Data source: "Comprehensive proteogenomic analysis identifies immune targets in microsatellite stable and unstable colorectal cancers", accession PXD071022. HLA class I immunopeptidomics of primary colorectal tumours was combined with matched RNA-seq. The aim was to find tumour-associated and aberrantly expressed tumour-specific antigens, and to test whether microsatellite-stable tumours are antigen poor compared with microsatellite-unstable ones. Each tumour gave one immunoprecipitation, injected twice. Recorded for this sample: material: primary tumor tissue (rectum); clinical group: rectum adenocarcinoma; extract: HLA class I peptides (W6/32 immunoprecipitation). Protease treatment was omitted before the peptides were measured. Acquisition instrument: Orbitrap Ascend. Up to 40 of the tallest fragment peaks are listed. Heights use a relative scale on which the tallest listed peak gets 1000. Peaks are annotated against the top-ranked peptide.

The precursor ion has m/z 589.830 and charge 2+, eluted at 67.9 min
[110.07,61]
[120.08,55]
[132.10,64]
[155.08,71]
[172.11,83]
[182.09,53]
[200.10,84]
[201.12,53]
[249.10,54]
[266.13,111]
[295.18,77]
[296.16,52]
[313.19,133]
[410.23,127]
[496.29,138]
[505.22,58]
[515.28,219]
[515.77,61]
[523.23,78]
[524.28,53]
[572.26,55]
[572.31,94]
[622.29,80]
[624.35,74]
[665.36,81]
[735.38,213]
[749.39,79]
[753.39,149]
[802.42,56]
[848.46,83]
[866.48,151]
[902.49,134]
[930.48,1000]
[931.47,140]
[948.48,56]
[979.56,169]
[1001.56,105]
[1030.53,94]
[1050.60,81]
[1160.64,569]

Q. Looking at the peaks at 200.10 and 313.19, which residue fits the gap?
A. That is a gap of 113.09, so it matches leucine or isoleucine (L/I) (residue mass 113.08).

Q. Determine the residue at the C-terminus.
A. Leucine or isoleucine (L/I)

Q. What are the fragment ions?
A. 110.07 is imm H, 132.10 is y1, 172.11 is a2, 182.09 is b2-H2O, 200.10 is b2, 266.13 is internal-QH, 295.18 is b3-H2O, 296.16 is b3-NH3, 313.19 is b3, 496.29 is y4, 515.28 is b9-H2O 2+, 515.77 is b9-NH3 2+, 523.23 is internal-EQHQ, 524.28 is b9 2+, 624.35 is y5, 665.36 is b6-H2O, 735.38 is y6-H2O, 753.39 is y6, 802.42 is b7-H2O, 848.46 is y7-H2O, 866.48 is y7, 930.48 is b8-H2O, 931.47 is b8-NH3, 979.56 is y8, 1030.53 is b9-NH3, 1050.60 is y9

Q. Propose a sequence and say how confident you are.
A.
1. QALLEQHQVL - very strong

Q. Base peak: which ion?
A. m/z 930.48 = b8-H2O; the first 8 residues (QALLEQHQ), charge 1+ after loss of water.

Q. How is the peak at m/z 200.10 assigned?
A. What appears at m/z 200.10 is b2, namely the first 2 residues (QA), charge 1+.